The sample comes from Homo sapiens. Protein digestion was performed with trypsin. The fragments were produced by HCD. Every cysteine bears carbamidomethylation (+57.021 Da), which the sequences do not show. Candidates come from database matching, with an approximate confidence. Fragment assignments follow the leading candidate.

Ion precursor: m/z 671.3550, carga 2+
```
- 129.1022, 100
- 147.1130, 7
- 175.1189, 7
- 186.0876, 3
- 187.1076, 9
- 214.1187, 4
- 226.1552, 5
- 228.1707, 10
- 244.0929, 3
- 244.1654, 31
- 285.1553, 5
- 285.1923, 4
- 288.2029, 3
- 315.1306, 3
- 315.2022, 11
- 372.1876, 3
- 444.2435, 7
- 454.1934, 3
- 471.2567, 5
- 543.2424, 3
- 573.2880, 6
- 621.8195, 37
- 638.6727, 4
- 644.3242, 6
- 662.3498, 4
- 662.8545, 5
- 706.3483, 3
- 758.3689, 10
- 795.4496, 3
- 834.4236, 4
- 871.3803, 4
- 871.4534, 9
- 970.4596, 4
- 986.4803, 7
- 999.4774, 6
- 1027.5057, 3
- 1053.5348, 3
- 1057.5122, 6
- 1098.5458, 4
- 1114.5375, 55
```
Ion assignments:
  129.1022 y1-H2O+
  147.1130 y1+
  186.0876 NA internal
  226.1552 y2-H2O+
  228.1707 b2+
  244.0929 GAD internal
  244.1654 y2+
  285.1923 b3+
  315.1306 NAE internal
  315.2022 y3+
  372.1876 KGAD internal
  444.2435 y4+
  471.2567 b5+
  573.2880 y5+
  621.8195 y12++
  644.3242 y6+
  662.3498 p-H2O++
  662.8545 p-H2O++ iso1
  758.3689 y7+
  871.4534 y8+
  986.4803 y9+
  1027.5057 b10+
  1057.5122 y10+
  1098.5458 b11+
  1114.5375 y11+
Rank 1: VKGADINAEEAPK (99%)
Formula: C57H96N16O21; Monoisotopic mass: 1340.6936 Da; Matched intensity: 84%; Backbone bonds with an ion: 12 of 12; Protein: Calcium/calmodulin-dependent protein kinase type IV (CAMK4, Q16566); Position in protein: 403-415; Species: Homo sapiens